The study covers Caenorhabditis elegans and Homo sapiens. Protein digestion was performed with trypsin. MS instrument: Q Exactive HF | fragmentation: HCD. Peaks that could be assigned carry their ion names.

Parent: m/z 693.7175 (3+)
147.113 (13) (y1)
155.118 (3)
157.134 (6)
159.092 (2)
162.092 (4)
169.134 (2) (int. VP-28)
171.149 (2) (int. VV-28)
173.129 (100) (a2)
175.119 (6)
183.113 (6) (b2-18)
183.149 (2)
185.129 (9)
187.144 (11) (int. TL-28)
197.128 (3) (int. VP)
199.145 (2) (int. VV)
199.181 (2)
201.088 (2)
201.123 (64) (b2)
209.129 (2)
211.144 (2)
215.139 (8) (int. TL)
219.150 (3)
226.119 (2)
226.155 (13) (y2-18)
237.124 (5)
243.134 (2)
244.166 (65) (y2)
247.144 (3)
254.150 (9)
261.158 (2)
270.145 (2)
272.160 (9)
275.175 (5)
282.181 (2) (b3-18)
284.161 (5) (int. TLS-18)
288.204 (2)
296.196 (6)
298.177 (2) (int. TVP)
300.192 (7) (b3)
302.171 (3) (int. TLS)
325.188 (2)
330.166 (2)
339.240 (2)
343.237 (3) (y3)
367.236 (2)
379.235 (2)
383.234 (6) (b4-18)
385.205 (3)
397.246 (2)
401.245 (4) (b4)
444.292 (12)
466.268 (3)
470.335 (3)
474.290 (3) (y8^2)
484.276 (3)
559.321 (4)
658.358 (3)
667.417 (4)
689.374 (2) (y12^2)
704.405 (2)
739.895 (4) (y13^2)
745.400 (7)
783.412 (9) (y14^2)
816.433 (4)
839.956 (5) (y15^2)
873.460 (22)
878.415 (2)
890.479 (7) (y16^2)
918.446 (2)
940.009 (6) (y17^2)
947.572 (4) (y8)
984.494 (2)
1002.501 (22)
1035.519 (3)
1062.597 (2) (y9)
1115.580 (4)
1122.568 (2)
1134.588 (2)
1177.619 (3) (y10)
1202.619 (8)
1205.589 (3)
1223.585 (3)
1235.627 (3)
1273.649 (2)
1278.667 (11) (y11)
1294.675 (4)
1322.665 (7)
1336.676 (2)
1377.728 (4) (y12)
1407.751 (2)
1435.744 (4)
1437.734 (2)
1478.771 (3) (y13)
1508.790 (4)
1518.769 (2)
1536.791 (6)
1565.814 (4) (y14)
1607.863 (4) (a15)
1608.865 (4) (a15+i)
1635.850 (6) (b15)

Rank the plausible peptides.
TVVTLSTVTDDARLYTVPK
Est. probability: 0.99
Likely also present: LASIEGAWDGVIR (2+), giving y1 175.119, b2 185.129, b3 272.160, y2 288.204, y4 444.292, y5 559.321, y6 745.400, y7 816.433, y8 873.460, y9 1002.501, y10 1115.580, y11 1202.619, y12 1273.649